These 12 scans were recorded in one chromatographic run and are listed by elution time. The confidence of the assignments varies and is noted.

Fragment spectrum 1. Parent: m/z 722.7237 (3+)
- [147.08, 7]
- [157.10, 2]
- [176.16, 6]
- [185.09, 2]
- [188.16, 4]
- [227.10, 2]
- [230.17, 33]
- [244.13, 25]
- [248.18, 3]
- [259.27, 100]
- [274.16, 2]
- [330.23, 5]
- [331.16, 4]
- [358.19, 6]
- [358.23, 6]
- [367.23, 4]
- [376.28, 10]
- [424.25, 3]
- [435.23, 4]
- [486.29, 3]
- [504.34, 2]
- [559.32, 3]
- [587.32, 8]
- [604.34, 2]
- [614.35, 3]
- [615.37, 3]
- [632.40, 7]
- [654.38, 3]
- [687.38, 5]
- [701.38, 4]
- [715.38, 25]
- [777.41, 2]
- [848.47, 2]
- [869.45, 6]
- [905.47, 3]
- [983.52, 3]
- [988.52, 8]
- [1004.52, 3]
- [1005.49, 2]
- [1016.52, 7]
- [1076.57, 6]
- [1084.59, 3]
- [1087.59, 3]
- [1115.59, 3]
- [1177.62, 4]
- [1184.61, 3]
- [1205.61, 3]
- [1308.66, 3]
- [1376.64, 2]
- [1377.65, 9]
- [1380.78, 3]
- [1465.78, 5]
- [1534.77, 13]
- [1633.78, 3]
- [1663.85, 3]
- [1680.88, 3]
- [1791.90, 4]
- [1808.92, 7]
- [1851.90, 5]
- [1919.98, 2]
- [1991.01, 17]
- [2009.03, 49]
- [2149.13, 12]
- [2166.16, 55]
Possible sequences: not identified
Precursor neutral mass: 2165.149 Da

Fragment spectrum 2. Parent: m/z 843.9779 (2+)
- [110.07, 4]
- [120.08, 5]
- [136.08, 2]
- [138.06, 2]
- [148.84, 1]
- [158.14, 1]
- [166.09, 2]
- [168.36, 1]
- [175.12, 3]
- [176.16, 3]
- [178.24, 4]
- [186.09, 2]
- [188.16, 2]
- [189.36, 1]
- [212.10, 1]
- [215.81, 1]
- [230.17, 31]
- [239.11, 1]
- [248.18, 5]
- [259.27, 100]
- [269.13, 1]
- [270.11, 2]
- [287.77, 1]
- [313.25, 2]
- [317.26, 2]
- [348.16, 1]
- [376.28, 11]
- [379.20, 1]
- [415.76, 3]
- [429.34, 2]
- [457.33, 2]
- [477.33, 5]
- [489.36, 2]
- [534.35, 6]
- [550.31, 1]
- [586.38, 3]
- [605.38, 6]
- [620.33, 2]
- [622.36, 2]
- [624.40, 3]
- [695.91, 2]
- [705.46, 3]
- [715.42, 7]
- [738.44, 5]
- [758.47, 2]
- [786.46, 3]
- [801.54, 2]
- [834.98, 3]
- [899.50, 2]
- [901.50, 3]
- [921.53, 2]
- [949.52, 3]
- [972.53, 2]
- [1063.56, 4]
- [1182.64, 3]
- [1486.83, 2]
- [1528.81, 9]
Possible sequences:
1) K[TMT6plex]VEEAYNFTK[TMT6plex] 85%
2) [TMT6plex]-KVEEAYNFTK[TMT6plex] 10%
PTMs: a TMT 6/10/11-plex tag on K1 and a TMT 6/10/11-plex tag on K10
Chemical formula: C72[13C]8H125N15[15N]2O22
Monoisotopic mass: 1685.9394 Da
Precursor neutral mass: 1685.941 Da
Order not shown by the fragments: K1-V2
Labelled peaks, taking the likeliest candidate:
y1	376.28
y2	477.33
y3	624.40
y4	738.44
y5	901.50
y6	972.53
b2	457.33
b3	586.38
b4	715.42
b5	786.46
b6	949.52
b7	1063.56
a2	429.34
a5	758.47
a6	921.53
p-H2O++	834.98
imm(F)	120.08
imm(Y)	136.08
whole tag	230.17

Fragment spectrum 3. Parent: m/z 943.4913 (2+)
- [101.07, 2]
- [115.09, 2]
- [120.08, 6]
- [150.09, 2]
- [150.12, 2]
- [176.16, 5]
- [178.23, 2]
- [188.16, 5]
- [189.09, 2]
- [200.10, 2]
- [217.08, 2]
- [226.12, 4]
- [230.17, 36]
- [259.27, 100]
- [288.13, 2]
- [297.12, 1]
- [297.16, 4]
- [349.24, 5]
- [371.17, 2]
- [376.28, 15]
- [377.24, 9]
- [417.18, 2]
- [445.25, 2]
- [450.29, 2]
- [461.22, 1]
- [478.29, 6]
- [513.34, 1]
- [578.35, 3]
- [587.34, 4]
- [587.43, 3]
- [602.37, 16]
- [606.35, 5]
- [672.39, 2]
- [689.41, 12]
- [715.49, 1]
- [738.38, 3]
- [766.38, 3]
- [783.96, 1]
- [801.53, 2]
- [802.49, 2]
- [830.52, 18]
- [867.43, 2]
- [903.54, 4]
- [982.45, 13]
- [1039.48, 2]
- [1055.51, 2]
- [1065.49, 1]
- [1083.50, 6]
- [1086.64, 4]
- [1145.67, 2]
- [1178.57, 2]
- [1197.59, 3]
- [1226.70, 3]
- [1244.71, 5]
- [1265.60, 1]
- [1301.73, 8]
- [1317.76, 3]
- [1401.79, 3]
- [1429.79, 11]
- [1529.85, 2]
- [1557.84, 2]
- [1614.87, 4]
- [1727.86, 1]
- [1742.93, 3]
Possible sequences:
1) [TMT6plex]-FTQC[Carbamidomethyl]TN[Deamidated]TISPEK[TMT6plex] with an M+1 precursor 90%
PTMs: a TMT 6/10/11-plex tag on the N-terminus, carbamidomethylation on C4, deamidation on N6 and a TMT 6/10/11-plex tag on K12
Chemical formula: C76[13C]8H135N17[15N]2O27S
Monoisotopic mass: 1883.9705 Da
Precursor neutral mass: 1884.968 Da (M+1 peak)
Order not shown by the fragments: P10-E11
Labelled peaks:
y1	376.28
y3	602.37
y4	689.41
y5	802.49
y6	903.54
b1	377.24
b2	478.29
b3	606.35
b4	766.38
b5	867.43
b6	982.45
b7	1083.50
b7-H2O	1065.49
b8-H2O	1178.57
b9-H2O	1265.60
a1	349.24
a2	450.29
a3	578.35
a4	738.38
a7	1055.51
imm(Q)	101.07
imm(F)	120.08
whole tag	230.17

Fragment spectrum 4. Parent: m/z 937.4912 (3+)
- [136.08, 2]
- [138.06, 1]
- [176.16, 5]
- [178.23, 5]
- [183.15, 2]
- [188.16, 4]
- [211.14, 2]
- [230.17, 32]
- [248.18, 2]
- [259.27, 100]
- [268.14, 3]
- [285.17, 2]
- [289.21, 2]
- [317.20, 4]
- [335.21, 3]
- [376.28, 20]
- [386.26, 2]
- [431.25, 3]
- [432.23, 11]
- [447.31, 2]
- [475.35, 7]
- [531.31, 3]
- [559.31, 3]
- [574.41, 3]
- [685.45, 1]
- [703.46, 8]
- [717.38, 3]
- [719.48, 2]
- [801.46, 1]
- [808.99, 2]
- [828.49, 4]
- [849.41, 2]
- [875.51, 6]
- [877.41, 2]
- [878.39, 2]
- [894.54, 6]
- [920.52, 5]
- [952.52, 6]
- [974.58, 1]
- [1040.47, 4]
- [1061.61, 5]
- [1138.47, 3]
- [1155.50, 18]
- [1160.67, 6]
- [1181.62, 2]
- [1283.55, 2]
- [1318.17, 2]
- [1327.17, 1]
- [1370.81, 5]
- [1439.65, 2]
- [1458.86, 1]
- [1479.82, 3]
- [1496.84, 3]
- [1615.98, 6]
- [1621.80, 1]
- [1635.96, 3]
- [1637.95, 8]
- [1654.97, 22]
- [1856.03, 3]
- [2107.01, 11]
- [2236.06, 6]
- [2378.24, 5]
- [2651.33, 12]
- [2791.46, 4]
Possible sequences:
1) [TMT6plex]-SNQGTC[Carbamidomethyl]YN[Deamidated]QRPIVSVGDEVVK[TMT6plex] with an M+1 precursor 90%
PTMs: a TMT 6/10/11-plex tag on the N-terminus, carbamidomethylation on C6, deamidation on N8 and a TMT 6/10/11-plex tag on K21
Chemical formula: C114[13C]8H199N31[15N]2O40S
Monoisotopic mass: 2808.4482 Da
Precursor neutral mass: 2809.452 Da (M+1 peak)
Order not shown by the fragments: G4-T5, P11-I12, G16-D17
Labelled peaks:
y1	376.28
y2	475.35
y3	574.41
y4	703.46
y6	875.51
y7	974.58
y8	1061.61
y8++	531.31
y9	1160.67
y11	1370.81
y13	1654.97
b1	317.20
b2	431.25
b3	559.31
b5	717.38
b6	877.41
b7	1040.47
b8	1155.50
b9	1283.55
b10	1439.65
b17	2107.01
b18	2236.06
y4-H2O	685.45
y5-NH3	801.46
y13-NH3	1637.95
b8-NH3	1138.47
a1	289.21
a6	849.41
imm(Y)	136.08
whole tag	230.17

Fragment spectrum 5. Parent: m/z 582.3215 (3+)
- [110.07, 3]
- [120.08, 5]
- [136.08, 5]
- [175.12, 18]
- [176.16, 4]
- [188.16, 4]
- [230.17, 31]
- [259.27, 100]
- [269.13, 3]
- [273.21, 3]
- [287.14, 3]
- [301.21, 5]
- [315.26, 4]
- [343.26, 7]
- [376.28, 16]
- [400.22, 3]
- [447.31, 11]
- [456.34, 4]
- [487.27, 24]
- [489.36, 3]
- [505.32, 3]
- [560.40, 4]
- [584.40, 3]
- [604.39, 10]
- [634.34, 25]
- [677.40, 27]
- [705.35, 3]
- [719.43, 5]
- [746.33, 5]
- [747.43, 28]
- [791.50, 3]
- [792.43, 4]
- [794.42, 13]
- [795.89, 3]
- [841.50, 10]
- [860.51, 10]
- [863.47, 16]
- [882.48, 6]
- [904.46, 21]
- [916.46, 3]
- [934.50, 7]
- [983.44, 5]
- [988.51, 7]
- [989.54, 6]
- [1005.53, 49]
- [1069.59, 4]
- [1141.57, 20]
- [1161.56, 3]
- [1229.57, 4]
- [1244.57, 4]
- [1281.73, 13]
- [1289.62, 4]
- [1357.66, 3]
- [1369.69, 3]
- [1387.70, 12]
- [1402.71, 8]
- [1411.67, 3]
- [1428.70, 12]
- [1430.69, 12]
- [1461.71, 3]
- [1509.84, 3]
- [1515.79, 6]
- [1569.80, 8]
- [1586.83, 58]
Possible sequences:
1) [TMT6plex]-LIQAADYDVEK[TMT6plex], carrying a sodium ion in place of a proton (+21.982 Da) at an undetermined site 90%
Precursor neutral mass: 1743.943 Da
Labelled peaks:
y1	376.28
y2	505.32
y3	604.39
y5	904.46
y8	1161.56
y9	1289.62
y10	1402.71
b1	343.26
b2	456.34
b3	584.40
b6	841.50
b8	1141.57
b10	1369.69
a1	315.26
imm(Y)	136.08
whole tag	230.17

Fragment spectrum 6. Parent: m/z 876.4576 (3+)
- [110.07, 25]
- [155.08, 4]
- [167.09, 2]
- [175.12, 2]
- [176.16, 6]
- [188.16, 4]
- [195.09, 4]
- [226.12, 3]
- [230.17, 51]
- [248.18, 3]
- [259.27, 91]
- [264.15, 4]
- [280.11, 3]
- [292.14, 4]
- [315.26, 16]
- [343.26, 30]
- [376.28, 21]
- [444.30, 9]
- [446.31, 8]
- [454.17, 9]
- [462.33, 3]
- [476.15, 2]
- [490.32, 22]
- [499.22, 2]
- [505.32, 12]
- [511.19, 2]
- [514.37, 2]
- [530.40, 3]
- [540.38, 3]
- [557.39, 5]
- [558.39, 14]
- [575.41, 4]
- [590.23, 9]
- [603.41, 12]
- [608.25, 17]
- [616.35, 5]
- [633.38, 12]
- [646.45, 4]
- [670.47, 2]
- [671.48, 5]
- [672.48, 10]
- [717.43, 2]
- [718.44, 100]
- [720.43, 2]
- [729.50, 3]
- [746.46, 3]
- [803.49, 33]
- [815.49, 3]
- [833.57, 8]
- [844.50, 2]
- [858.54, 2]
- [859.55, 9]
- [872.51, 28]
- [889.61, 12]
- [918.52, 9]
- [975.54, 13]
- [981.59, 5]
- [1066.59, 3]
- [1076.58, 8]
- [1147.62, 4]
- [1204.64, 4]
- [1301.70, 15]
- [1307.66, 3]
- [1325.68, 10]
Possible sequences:
1) [TMT6plex]-IFIDPGHGGSDPGATGN[Deamidated]GLQEK[TMT6plex] with an M+1 precursor 90%
PTMs: a TMT 6/10/11-plex tag on the N-terminus, deamidation on N17 and a TMT 6/10/11-plex tag on K22
Chemical formula: C109[13C]8H182N28[15N]2O38
Monoisotopic mass: 2625.3440 Da
Precursor neutral mass: 2626.351 Da (M+1 peak)
Order not shown by the fragments: H7-G8, G9-D11
Labelled peaks:
y1	376.28
y2	505.32
y3	633.38
y4	746.46
y5	803.49
y6	918.52
y7	975.54
y8	1076.58
y9	1147.62
y10	1204.64
y11	1301.70
b1	343.26
b2	490.32
b3	603.41
b4	718.44
b5	815.49
b6	872.51
b8	1066.59
b11	1325.68
y3-NH3	616.35
b11-H2O	1307.66
a1	315.26
a2	462.33
a3	575.41
internal PG	155.08
internal GH-CO	167.09
internal GH	195.09
internal PGA	226.12
internal PGH	292.14
internal PGATGN[Deamidated]	499.22
imm(H)	110.07
whole tag	230.17

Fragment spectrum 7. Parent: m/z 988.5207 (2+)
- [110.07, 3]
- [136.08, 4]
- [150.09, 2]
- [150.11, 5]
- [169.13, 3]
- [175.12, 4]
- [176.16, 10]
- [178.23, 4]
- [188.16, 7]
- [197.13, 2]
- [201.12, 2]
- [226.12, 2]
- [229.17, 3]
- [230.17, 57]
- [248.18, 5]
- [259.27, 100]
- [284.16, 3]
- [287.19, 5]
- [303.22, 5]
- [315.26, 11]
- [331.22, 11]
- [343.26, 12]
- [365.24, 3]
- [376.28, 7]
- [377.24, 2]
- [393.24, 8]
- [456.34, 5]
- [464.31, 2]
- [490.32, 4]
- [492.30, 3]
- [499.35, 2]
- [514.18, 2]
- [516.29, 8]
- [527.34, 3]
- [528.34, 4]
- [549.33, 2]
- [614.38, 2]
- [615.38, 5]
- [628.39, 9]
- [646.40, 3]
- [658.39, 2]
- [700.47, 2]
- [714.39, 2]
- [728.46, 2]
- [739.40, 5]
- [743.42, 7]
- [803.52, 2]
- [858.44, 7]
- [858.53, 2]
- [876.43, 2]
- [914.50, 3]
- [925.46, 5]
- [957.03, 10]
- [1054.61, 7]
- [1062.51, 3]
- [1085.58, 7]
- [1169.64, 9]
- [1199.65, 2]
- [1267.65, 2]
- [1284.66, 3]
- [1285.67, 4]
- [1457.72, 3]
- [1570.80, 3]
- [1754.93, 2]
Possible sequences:
1) [TMT6plex]-ILGDN[Deamidated]DINIATM[Oxidation]QVGR 80%
Precursor neutral mass: 1975.027 Da
Labelled peaks:
y1	175.12
b1	343.26
b2	456.34
b4	628.39
b5	743.42
b6	858.44
b8	1085.58
y7-CH4SO	714.39
y10-CH4SO	1054.61
y11-CH4SO	1169.64
y12-CH4SO	1284.66
a1	315.26
whole tag	230.17
y12-CH4SO 13C	1285.67

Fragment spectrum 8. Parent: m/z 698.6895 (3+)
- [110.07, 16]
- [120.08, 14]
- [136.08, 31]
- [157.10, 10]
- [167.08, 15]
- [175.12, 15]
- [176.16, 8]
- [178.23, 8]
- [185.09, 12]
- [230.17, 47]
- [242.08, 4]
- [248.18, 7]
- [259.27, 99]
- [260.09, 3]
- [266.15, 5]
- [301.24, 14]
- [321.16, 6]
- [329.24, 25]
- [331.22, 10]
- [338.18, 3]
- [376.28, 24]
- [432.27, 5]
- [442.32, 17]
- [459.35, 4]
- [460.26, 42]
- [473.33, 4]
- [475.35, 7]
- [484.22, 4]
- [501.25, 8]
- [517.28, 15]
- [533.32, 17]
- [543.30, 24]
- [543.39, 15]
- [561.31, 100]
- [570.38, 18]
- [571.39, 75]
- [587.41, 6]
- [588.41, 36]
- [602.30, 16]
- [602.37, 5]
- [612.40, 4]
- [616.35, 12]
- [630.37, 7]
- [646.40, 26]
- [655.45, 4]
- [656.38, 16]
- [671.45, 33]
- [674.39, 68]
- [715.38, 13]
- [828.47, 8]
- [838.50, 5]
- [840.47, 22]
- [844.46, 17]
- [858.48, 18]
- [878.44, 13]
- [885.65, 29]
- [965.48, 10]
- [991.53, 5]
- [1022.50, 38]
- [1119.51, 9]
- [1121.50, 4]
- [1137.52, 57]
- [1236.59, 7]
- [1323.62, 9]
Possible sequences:
1) [TMT6plex]-TETIPSVN[Deamidated]GSYLTYYR 99%
PTMs: a TMT 6/10/11-plex tag on the N-terminus and deamidation on N8
Chemical formula: C92[13C]4H145N20[15N]O31
Monoisotopic mass: 2093.0520 Da
Precursor neutral mass: 2093.047 Da
Order not shown by the fragments: none
Labelled peaks:
y1	175.12
y2	338.18
y3	501.25
y4	602.30
y5	715.38
y6	878.44
y7	965.48
y8	1022.50
y9	1137.52
y10	1236.59
y11	1323.62
b1	331.22
b2	460.26
b3	561.31
b4	674.39
b6	858.48
y2-NH3	321.16
y3-NH3	484.22
y9-H2O	1119.51
b3-H2O	543.30
b4-H2O	656.38
b6-H2O	840.47
a2	432.27
a3	533.32
a4	646.40
internal PS-CO	157.10
internal PS-H2O	167.08
internal PS	185.09
internal N[Deamidated]GS-H2O	242.08
internal N[Deamidated]GS	260.09
imm(Y)	136.08
whole tag	230.17

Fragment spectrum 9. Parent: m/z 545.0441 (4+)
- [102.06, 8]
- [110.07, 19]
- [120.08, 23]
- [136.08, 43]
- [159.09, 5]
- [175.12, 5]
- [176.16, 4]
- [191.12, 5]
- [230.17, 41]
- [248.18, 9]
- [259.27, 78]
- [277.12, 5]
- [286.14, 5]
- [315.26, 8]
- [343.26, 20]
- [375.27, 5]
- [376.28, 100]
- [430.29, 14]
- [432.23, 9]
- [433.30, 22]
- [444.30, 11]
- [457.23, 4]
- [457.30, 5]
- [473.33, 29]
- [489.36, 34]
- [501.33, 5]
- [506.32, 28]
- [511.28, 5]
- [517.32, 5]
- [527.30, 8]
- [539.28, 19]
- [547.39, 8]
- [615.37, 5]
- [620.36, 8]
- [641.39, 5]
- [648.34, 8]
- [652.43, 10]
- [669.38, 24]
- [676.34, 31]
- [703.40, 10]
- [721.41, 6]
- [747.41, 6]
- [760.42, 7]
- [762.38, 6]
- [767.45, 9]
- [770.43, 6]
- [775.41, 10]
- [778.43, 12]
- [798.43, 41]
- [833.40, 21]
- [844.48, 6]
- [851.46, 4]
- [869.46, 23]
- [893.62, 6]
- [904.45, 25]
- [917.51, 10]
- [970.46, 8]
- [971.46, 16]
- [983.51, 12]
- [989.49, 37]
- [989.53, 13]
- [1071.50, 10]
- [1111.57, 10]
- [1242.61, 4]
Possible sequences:
1) [TMT6plex]-LYYEANQN[Deamidated]AIDYIK[TMT6plex] 75%
2) [TMT6plex]-LYYEANQNAIDYIK[TMT6plex] with an M+1 precursor 10%
Precursor neutral mass: 2176.147 Da
Labelled peaks, taking the likeliest candidate:
y1	376.28
y2	489.36
y3	652.43
y4	767.45
b1	343.26
b2	506.32
b3	669.38
b4	798.43
b5	869.46
b6	983.51
b7	1111.57
b5-H2O	851.46
a1	315.26
a3	641.39
a4	770.43
imm(E)	102.06
imm(Y)	136.08
whole tag	230.17

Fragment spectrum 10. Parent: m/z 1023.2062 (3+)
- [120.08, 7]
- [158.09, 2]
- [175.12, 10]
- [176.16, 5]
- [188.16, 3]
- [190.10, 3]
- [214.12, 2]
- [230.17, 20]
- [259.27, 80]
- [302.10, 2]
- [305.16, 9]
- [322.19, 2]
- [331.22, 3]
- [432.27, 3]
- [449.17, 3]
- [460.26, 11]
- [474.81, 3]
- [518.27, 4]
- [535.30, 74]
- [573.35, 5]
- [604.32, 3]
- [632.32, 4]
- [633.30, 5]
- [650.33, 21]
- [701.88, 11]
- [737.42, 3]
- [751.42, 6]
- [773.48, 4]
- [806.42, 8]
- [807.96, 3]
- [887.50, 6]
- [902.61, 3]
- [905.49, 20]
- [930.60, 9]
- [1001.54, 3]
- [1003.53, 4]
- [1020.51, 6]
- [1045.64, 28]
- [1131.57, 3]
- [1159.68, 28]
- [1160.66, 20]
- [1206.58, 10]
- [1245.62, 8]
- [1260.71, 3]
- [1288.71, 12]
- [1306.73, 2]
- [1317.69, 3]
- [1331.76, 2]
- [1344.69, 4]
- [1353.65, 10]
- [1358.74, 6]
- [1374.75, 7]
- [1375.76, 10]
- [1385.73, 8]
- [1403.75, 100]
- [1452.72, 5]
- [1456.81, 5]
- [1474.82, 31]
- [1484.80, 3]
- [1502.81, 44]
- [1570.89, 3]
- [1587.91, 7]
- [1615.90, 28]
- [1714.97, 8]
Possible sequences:
1) [TMT6plex]-TELK[TMT6plex]NDEN[Deamidated]VLVFGEDVGVN[Deamidated]GGVFR 70%
2) [TMT6plex]-TELK[TMT6plex]N[Deamidated]DENVLVFGEDVGVN[Deamidated]GGVFR 20%
Precursor neutral mass: 3066.597 Da
Labelled peaks, taking the likeliest candidate:
y1	175.12
y2	322.19
y5	535.30
y6	650.33
y8	806.42
y9	905.49
y10	1020.51
y12	1206.58
y13	1353.65
y14	1452.72
b1	331.22
b2	460.26
b3	573.35
b4	930.60
b6	1159.68
b7	1288.71
b8	1403.75
b9	1502.81
b10	1615.90
b11	1714.97
y1-NH3	158.09
y2-NH3	305.16
y5-NH3	518.27
y6-NH3	633.30
b8-H2O	1385.73
b9-H2O	1484.80
a2	432.27
a4	902.61
a8	1375.76
a9	1474.82
a10	1587.91
internal GGV	214.12
internal GED	302.10
internal FGED	449.17
imm(F)	120.08
whole tag	230.17

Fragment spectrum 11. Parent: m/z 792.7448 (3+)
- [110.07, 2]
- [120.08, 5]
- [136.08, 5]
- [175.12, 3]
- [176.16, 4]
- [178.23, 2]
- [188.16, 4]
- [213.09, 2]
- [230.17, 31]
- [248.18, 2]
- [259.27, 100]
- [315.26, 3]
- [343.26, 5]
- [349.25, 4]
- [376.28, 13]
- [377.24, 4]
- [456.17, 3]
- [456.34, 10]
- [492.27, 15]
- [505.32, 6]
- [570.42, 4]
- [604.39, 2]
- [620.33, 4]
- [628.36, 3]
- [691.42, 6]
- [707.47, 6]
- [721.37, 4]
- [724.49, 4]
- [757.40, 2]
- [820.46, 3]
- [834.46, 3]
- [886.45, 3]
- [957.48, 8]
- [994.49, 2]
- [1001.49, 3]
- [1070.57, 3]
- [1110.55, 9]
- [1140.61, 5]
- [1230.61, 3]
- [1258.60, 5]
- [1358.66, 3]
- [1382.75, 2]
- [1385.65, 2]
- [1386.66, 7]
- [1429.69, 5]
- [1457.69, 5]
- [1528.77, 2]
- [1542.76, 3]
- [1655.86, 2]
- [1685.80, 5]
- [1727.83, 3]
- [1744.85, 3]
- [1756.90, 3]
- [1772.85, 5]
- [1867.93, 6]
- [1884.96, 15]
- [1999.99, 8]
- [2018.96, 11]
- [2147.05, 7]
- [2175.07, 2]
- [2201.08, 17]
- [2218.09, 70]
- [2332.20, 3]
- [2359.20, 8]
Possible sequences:
1) [TMT6plex]-FDQTIC[Carbamidomethyl]LEQAVESVEK[TMT6plex] with a sodium ion in place of a proton (+21.982 Da) (unlocalised) 90%
Precursor neutral mass: 2375.213 Da
Labelled peaks:
y1	376.28
y2	505.32
y3	604.39
y4	691.42
y5	820.46
y10	1382.75
y11	1542.76
y12	1655.86
y13	1756.90
y14	1884.96
y15	1999.99
b1	377.24
b2	492.27
b3	620.33
b4	721.37
b5	834.46
b6	994.49
b8	1258.60
b9	1386.66
b10	1457.69
b12	1685.80
b13	1772.85
y14-NH3	1867.93
a1	349.25
a8	1230.61
a9	1358.66
a10	1429.69
a13	1744.85
imm(F)	120.08
whole tag	230.17

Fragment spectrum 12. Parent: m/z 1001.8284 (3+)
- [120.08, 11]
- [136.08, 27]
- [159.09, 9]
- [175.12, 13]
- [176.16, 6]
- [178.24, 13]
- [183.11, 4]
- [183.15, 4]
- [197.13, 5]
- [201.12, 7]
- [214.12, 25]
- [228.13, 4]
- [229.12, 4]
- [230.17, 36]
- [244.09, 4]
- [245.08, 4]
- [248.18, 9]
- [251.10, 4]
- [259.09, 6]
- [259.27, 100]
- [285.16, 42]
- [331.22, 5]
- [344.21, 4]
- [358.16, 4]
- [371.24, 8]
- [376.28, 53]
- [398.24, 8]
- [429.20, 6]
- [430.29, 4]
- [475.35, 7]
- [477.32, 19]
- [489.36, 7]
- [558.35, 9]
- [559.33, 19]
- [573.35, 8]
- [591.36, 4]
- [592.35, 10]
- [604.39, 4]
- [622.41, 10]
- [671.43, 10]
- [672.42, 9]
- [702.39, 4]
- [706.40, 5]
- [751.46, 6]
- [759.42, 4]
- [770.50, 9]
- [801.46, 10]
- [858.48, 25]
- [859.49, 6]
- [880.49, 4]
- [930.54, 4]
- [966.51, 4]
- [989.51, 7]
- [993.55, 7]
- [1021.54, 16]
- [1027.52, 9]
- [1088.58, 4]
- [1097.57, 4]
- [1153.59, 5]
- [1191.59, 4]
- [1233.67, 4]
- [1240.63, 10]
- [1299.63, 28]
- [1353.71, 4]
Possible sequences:
1) [TMT6plex]-TVEIEGYYDIN[Deamidated]VWYSYADNTK[TMT6plex] with an M+1 precursor 90%
PTMs: a TMT 6/10/11-plex tag on the N-terminus, deamidation on N11 and a TMT 6/10/11-plex tag on K21
Chemical formula: C133[13C]8H202N26[15N]2O44
Monoisotopic mass: 3001.4639 Da
Precursor neutral mass: 3002.463 Da (M+1 peak)
Order not shown by the fragments: I4-E5, Y8-D9, I10-Y14, S15-A17
Labelled peaks:
y1	376.28
y2	477.32
y3	591.36
y4	706.40
y7	1027.52
b1	331.22
b2	430.29
b3	559.33
b5	801.46
b6	858.48
b7	1021.54
b9	1299.63
y3-H2O	573.35
y5-H2O	759.42
a7	993.55
internal EIEG	429.20
imm(Y)	136.08
imm(W)	159.09
whole tag	230.17

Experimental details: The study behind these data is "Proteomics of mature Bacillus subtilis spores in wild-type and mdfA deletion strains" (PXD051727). Derived from Bacillus subtilis PY79. Experimental condition: strain: PY79; material: mature spores; extract: high pH reversed-phase peptide fraction; fraction: 3. Cleaved with trypsin. Acquisition instrument: Orbitrap Fusion.